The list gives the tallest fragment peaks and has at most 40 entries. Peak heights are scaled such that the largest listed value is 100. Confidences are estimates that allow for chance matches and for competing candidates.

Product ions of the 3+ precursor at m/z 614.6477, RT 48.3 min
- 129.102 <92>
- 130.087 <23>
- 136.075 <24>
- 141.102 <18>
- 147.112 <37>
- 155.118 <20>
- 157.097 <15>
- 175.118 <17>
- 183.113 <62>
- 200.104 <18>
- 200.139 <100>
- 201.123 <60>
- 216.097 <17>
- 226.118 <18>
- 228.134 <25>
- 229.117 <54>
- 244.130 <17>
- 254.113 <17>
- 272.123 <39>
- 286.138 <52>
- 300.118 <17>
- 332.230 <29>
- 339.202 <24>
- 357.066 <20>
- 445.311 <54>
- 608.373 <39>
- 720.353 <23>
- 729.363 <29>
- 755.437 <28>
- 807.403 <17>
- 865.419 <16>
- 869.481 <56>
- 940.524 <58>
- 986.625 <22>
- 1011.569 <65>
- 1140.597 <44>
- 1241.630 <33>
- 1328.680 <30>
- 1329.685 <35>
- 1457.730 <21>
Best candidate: IDGVESTEAANFYLGKK (99%)
PTMs: none
Formula: C82H128N20O28
Monoisotopic mass: 1840.9207 Da
Precursor mass error: +0.3 ppm
Intensity explained: 69%
Cleavages seen: 14 of 16
Observed mass: 1840.921 Da
Fragment assignments: {"y1-H2O": 129.102, "y1-NH3": 130.087, "imm(Y)": 136.075, "y1": 147.112, "int. GV": 157.097, "a2": 201.123, "b2": 229.117, "int. DGV": 272.123, "b3": 286.138, "y3": 332.230, "y4": 445.311, "y5": 608.373, "y13-H2O²⁺": 720.353, "y13²⁺": 729.363, "y6": 755.437, "y15²⁺": 807.403, "y7": 869.481, "y8": 940.524, "y9": 1011.569, "y10": 1140.597, "y11": 1241.630, "y12": 1328.680, "y12+i": 1329.685, "y13": 1457.730}

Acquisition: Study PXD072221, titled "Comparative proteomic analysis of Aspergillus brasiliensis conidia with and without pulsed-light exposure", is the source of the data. Organism of origin: Aspergillus brasiliensis CBS 101740. Digestion of the proteins employed trypsin. Run on Q Exactive HF.